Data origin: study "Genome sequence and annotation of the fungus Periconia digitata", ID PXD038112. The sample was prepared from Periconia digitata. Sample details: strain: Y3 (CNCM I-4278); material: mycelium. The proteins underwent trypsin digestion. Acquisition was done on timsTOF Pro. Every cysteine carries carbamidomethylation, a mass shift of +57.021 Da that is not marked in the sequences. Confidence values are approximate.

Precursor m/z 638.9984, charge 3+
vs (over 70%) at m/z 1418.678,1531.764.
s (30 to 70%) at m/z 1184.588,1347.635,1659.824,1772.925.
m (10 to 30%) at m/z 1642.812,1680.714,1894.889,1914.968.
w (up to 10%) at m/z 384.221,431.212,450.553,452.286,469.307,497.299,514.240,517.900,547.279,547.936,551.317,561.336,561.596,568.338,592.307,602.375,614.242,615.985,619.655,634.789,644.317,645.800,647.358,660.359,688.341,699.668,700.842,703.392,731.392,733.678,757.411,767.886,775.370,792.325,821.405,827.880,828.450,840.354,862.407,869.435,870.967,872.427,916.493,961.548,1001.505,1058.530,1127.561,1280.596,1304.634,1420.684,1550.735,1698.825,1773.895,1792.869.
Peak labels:
  384.22 b4
  469.31 a5
  497.30 b5
  547.28 y4
  551.32 b6-NH3
  568.34 b6
  660.36 y5
  700.84 y13-H2O++
  731.39 b7
  757.41 y6
  821.41 y15-H2O++
  828.45 y7
  862.41 b17-NH3++
  1127.56 y10
  1184.59 y11
  1347.64 y12
  1418.68 y13
  1531.76 y14
  1642.81 y15-NH3
  1659.82 y15
  1772.93 y16
  1914.97 precursor
Likeliest peptide: AALQLAYGPDSAPIKEDR [very high]
Mods: none; Precursor error: -5.9 ppm; Matched intensity: 78%